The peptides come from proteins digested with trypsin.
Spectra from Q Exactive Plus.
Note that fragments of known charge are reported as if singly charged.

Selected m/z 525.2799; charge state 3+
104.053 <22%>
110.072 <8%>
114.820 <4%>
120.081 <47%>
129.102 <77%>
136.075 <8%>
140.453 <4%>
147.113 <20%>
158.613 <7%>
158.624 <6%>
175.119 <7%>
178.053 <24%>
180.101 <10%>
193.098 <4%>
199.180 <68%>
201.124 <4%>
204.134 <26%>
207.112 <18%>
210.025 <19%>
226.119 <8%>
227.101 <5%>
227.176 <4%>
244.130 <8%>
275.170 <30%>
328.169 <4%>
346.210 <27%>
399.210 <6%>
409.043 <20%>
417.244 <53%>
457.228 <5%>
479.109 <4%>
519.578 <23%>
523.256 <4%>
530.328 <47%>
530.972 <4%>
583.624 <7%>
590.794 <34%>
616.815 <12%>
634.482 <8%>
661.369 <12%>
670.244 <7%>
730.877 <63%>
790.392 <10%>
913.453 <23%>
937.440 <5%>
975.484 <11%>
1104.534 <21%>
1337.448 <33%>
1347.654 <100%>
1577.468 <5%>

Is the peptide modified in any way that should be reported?
No.

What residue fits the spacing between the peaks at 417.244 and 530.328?
A gap of 113.084 fits leucine or isoleucine (L/I), residue mass 113.084.

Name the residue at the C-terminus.
Lysine, i.e. K.

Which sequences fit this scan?
ILDKEGEQMLAAAGK
Confidence: 99%

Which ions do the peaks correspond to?
1347.654 y13
129.102 y1-18
199.180 a2
730.877 y14^2
417.244 y5
530.328 y6
275.170 y3
346.210 y4
204.134 y2
913.453 b8
104.053 imm(M)
1104.534 y11
147.113 y1
616.815 y12^2
661.369 y7
975.484 y10
244.130 internal DK
457.228 b8^2
227.176 b2

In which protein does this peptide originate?
Ribosomal RNA large subunit methyltransferase H (rlmH, P0A8J0), residues 52 to 66.

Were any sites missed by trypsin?
The missed-cleavage count is 1, with no cut after K4.

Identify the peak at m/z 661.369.
m/z 661.369 is identified as y7, representing the last 7 residues (MLAAAGK), charge 1+.